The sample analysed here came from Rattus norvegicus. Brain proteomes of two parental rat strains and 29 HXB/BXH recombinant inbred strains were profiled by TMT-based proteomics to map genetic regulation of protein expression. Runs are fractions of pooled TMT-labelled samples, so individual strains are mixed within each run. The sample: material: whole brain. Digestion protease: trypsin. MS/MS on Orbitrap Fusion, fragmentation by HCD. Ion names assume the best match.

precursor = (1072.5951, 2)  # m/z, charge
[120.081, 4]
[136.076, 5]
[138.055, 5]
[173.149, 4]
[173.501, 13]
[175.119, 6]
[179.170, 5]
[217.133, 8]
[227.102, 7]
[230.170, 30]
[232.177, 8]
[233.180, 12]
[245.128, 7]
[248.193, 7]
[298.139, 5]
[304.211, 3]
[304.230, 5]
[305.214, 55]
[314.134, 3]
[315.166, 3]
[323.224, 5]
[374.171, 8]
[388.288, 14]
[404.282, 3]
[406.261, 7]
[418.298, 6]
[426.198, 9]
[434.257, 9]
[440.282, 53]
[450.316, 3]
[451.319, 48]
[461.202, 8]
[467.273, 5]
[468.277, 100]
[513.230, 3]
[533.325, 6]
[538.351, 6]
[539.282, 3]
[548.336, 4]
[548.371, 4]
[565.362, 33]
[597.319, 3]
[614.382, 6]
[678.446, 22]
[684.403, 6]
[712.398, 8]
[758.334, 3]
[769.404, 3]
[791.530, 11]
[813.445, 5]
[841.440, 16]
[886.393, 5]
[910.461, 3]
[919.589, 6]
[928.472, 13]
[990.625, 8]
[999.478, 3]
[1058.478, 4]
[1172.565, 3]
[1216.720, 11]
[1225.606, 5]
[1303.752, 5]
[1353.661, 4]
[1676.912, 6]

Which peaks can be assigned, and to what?
y1+ at 451.319, y2+ at 565.362, y3+ at 678.446, y4+ at 791.530, y5+ at 919.589, y6+ at 990.625, y8+ at 1216.720, y9+ at 1303.752, y12+ at 1676.912, b1+ at 468.277, b3+ at 712.398, b4+ at 841.440, b5+ at 928.472, b8+ at 1225.606, b9+ at 1353.661, y2-NH3+ at 548.336, b5-H2O+ at 910.461, a1+ at 440.282, a3+ at 684.403, a4+ at 813.445, int(PF-CO) at 217.133, int(PE) at 227.102, int(PF) at 245.128, int(PEA) at 298.139, int(ESP) at 314.134, int(PFE) at 374.171, int(PEAQ) at 426.198, int(PFES) at 461.202, int(PEAQL) at 539.282, F immonium at 120.081, Y immonium at 136.076, intact tag at 305.214

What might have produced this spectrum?
[+304.2071]-YPFESPEAQLLNK[+304.2071] (firm)

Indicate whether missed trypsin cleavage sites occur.
Zero missed sites.

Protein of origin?
Ribonucleoside-diphosphate reductase (Rrm1, A0A8I5Y915), residues 521 to 533.

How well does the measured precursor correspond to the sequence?
Referenced to the computed m/z of 1072.5978, the error is -2.5 ppm.